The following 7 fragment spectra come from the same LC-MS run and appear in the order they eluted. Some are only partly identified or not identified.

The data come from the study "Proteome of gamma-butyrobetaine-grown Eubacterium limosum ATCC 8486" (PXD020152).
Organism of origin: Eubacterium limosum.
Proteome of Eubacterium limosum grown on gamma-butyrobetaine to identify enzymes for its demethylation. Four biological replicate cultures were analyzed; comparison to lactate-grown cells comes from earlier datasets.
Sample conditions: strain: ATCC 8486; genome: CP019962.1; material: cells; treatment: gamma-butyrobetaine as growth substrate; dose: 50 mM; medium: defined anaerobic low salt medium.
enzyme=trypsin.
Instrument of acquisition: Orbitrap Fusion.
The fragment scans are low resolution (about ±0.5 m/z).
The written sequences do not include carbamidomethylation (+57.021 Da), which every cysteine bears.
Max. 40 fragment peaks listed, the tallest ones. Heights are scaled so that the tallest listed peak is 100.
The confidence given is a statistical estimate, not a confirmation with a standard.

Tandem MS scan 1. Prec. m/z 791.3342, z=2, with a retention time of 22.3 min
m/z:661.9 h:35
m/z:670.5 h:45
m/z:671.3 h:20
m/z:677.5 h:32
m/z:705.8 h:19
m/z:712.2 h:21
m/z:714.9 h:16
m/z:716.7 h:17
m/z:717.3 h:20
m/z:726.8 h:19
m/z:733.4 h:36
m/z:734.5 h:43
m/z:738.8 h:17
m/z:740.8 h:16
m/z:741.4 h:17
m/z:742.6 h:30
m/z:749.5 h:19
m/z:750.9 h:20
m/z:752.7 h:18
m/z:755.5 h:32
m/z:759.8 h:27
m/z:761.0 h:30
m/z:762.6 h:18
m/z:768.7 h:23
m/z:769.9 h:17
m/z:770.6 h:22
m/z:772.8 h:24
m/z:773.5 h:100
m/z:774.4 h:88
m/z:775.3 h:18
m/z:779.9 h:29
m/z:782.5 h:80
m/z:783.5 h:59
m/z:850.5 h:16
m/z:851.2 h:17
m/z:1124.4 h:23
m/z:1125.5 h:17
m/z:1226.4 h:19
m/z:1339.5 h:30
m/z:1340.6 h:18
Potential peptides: none found

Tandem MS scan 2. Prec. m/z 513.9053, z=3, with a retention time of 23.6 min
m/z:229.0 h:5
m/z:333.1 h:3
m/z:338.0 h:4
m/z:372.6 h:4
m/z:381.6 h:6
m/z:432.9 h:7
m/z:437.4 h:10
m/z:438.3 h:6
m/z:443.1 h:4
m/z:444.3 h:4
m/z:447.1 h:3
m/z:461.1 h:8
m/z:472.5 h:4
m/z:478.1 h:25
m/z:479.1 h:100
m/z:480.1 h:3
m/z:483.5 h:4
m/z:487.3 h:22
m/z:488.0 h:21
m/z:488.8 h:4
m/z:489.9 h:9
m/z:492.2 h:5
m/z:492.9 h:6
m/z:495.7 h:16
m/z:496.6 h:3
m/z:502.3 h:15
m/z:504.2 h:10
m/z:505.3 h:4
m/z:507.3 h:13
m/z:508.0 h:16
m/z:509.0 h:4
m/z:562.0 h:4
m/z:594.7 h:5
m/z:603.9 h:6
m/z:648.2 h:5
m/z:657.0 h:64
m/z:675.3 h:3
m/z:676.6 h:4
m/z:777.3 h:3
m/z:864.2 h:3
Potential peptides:
1. HFYNLSESNNASR at M+1 (secure)
Backbone bonds with an ion: 6 of 12; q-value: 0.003; Organism: Eubacterium limosum
Marked peaks:
- y3, 333.1
- y8^2, 432.9
- b7-H2O^2, 437.4
- y4, 447.1
- b8^2, 489.9
- precursor-H2O^3, 508.0
- b10^2, 603.9
- y6, 648.2
- b5, 675.3
- y7, 777.3

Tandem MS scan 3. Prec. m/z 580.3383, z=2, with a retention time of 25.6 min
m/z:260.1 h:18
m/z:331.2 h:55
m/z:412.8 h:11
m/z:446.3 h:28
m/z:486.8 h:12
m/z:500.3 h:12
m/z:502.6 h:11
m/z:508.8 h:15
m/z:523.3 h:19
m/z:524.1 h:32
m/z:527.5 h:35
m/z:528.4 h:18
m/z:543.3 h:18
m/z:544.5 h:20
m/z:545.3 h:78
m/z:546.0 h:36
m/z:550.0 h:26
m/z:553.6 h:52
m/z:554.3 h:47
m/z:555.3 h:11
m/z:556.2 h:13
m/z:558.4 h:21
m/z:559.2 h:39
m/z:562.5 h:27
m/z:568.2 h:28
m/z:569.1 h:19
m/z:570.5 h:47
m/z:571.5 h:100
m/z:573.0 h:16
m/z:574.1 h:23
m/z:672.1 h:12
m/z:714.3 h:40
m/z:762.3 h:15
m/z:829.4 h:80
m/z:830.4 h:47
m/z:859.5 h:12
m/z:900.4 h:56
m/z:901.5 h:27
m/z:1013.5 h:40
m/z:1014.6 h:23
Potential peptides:
1. RTELTLN[Deamidated]ALK (secure)
Backbone bonds with an ion: 6 of 9; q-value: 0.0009
Marked peaks:
- y2, 260.1
- y3, 331.2
- y4, 446.3
- b4, 500.3
- y5, 559.2
- precursor-H2O^2, 571.5
- b6, 714.3
- b7, 829.4
- b7+i, 830.4
- b8, 900.4
- b8+i, 901.5
- b9, 1013.5
- b9+i, 1014.6

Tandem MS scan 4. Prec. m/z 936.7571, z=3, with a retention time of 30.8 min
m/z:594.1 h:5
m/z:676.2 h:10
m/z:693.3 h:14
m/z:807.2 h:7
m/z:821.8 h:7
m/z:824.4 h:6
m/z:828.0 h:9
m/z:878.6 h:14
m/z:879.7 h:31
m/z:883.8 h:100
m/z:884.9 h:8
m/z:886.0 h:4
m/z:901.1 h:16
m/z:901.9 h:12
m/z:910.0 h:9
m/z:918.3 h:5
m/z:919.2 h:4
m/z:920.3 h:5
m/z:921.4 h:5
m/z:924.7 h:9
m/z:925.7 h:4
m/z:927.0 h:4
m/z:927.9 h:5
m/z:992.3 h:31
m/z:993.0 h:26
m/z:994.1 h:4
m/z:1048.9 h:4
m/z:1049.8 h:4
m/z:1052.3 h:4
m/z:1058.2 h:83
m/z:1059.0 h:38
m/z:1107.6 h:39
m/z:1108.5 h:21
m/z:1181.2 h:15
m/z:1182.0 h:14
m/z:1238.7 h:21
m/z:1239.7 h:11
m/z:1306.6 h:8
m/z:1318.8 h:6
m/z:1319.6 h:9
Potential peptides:
1. GNCDFVMLDTGQYETVTSNDAVKDK at M+1 (probable)
Backbone bonds with an ion: 9 of 24; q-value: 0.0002
Marked peaks:
- b5, 594.1
- b6-NH3, 676.2
- b6, 693.3
- b7, 824.4
- y15^2, 828.0
- y16^2, 878.6
- y23^3, 879.7
- b8-NH3, 920.3
- y17-H2O^2, 927.0
- y18^2, 992.3
- b9, 1052.3
- y19^2, 1058.2
- y20^2, 1107.6
- y21^2, 1181.2
- y22^2, 1238.7
- y12, 1306.6
- y23^2, 1318.8

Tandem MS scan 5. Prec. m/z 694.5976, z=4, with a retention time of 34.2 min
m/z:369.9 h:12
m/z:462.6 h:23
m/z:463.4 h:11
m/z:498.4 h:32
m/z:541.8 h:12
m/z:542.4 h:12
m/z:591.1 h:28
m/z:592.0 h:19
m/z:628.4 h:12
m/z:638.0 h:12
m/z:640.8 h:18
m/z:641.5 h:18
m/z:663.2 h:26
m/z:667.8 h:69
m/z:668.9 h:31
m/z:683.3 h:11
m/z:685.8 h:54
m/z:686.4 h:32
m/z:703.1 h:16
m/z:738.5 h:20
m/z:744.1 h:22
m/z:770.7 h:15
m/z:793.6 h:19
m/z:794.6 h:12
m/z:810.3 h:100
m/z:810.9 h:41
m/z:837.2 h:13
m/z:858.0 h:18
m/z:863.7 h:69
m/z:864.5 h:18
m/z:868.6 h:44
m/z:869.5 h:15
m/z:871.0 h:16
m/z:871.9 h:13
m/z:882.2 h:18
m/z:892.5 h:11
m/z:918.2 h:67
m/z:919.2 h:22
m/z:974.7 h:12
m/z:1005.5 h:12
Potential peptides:
1. WCSQQHIVSEDVYHLDLLYLQK at M+1 (probable)
Backbone bonds with an ion: 7 of 21; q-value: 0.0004; Organism: Eubacterium limosum
Marked peaks:
- b10^2 or b15^3, 628.4
- b11^2, 685.8
- y11^2, 703.1
- y20^3 or b6-NH3, 810.3
- y21^3, 863.7
- y14^2, 868.6
- y7, 892.5
- y15^2, 918.2
- y16^2, 974.7
- y8, 1005.5

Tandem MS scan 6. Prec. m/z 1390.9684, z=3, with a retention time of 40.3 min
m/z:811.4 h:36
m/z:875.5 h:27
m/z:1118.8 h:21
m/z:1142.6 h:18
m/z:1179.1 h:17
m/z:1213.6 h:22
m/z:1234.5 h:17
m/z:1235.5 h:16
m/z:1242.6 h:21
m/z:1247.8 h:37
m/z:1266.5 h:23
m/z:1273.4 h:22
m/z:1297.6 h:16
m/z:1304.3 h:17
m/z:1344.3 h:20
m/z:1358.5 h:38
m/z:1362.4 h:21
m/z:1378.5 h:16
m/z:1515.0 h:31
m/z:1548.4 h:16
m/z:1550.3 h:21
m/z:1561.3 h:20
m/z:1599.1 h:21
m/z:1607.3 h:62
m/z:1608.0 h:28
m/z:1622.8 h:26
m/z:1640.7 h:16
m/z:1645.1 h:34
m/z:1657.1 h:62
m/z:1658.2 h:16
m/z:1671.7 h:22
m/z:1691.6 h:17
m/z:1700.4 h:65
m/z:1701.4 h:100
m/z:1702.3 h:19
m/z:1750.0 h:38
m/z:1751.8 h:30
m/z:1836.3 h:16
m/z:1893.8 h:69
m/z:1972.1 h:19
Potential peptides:
1. DIGVDATVSVNAETDWAGQETYLIGWGSPFDPDDHTYK at M+1 (favoured)
2. DIGVDATVSVN[Deamidated]AETDWAGQETYLIGWGSPFDPDDHTYK (outside chance)
Marked peaks (best match):
- y14^2, 811.4
- y7, 875.5
- b12, 1142.6
- y21^2, 1213.6
- y10, 1234.5
- y10+i, 1235.5
- y12, 1378.5
- y26^2, 1515.0
- y27^2, 1550.3
- y28^2, 1607.3
- y29^2, 1657.1
- y30^2, 1700.4
- y31^2, 1750.0
- y34^2, 1893.8

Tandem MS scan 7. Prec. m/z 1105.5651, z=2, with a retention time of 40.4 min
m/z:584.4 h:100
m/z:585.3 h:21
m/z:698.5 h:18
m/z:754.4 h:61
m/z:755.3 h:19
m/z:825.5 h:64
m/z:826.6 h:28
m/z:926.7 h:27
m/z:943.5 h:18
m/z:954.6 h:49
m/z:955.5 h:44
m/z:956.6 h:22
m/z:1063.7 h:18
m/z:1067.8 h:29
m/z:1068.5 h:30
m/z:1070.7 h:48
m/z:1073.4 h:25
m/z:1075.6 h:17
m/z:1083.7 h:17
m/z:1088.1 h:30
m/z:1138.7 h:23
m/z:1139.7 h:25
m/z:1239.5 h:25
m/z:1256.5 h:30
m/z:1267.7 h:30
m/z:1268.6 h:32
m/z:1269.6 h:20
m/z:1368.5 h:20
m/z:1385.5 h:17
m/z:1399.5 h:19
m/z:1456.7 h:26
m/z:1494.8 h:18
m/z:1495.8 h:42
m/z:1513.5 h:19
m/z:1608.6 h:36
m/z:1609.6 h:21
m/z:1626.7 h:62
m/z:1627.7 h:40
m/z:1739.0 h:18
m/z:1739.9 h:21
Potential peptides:
1. DELNN[Deamidated]ENLEALEAGLPNLLK (uncertain)
2. DELNNEN[Deamidated]LEALEAGLPNLLK (outside chance)
3. DELN[Deamidated]NENLEALEAGLPNLLK (outside chance)
The fragments leave the site open.
Marked peaks (best match):
- y5, 584.4
- y5+i, 585.3
- y7, 754.4
- y7+i, 755.3
- y8, 825.5
- y8+i, 826.6
- b8, 943.5
- y9, 954.6
- y10, 1067.8
- y11, 1138.7
- b11-NH3, 1239.5
- b11, 1256.5
- y12, 1267.7
- b12, 1385.5
- b13, 1456.7
- y14, 1494.8
- b15-H2O, 1608.6
- b15-H2O+i, 1609.6
- b15, 1626.7
- b15+i, 1627.7
- y16, 1739.0
- y16+i, 1739.9